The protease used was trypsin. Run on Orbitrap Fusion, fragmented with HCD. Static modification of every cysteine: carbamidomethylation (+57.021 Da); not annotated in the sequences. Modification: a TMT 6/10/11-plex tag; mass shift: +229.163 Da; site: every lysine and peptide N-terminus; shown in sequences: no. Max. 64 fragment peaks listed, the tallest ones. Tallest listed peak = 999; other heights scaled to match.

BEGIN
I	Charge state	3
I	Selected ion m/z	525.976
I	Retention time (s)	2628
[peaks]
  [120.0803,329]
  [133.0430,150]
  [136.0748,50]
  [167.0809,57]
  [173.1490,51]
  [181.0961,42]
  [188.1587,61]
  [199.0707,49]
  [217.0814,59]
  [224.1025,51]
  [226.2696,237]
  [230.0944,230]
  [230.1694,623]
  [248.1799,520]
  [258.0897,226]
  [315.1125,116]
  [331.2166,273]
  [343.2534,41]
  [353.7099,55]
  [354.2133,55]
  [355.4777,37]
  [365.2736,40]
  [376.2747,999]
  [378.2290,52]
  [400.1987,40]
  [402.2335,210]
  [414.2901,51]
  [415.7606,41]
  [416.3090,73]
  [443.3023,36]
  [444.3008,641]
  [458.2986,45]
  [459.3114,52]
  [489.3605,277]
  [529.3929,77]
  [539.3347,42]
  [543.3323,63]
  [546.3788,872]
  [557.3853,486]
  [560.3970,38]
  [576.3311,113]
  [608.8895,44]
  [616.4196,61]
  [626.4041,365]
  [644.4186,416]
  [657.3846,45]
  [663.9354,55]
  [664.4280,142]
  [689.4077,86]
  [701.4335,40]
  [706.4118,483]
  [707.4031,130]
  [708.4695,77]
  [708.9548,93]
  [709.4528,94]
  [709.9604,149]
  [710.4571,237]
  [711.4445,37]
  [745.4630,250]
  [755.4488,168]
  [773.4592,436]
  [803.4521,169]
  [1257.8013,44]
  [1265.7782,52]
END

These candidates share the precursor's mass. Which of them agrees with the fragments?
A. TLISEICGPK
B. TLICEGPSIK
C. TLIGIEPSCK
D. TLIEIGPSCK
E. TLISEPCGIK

Final answer: E, TLISEPCGIK.

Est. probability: 99%
Annotated peaks: immonium C(cam) at 133.0430; internal-SE-H2O at 199.0707; internal-SE at 217.0814; internal-PC-CO at 230.0944; intact tag at 230.1694; internal-PC at 258.0897; internal-PCG at 315.1125; b1 at 331.2166; y4^2 at 353.7099; y1 at 376.2747; y5^2 at 402.2335; a2 at 416.3090; b2 at 444.3008; y2 at 489.3605; a3 at 529.3929; y3 at 546.3788; b3 at 557.3853; a4 at 616.4196; b4-H2O at 626.4041; b4 at 644.4186; y4 at 706.4118; a5 at 745.4630; b5-H2O at 755.4488; b5 at 773.4592; y5 at 803.4521